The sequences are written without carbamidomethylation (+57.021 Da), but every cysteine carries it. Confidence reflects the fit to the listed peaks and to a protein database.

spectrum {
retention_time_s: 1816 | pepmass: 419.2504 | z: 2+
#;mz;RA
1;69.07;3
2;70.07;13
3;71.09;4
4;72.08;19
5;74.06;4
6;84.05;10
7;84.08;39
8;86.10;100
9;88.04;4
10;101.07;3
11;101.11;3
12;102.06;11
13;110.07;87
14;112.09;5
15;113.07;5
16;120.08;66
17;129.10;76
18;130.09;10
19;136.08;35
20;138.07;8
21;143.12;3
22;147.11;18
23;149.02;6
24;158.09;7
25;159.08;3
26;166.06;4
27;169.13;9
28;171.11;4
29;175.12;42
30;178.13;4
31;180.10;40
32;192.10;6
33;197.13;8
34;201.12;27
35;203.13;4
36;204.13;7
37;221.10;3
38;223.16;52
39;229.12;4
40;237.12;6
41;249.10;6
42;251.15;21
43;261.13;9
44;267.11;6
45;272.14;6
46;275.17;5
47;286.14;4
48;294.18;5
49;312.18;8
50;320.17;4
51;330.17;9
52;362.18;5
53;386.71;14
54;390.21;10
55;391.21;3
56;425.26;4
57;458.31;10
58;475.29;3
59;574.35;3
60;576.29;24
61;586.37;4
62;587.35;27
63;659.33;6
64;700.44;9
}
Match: HLEVLAR
Estimated probability: 55%
Peak assignments: [(72.08, "immonium V"), (84.05, "immonium E-H2O"), (86.10, "immonium L/I"), (102.06, "immonium E"), (110.07, "immonium H"), (112.09, "immonium R-NH3"), (158.09, "y1-NH3+"), (175.12, "y1+"), (223.16, "a2+"), (251.15, "b2+"), (294.18, "y5++"), (362.18, "b3-H2O+"), (458.31, "y4+"), (587.35, "y5+"), (700.44, "y6+")]

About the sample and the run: The sample derives from Ectocarpus siliculosus. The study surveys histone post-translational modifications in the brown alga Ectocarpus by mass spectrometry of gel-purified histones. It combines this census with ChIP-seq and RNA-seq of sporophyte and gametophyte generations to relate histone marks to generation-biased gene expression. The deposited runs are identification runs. The sample: strain: Ec32; material: histones from isolated nuclei; extract: acid-extracted histones, SDS-PAGE gel band, protease digest. Cleavage enzyme: trypsin. Mass spectrometer Q Exactive HF-X, fragmentation HCD.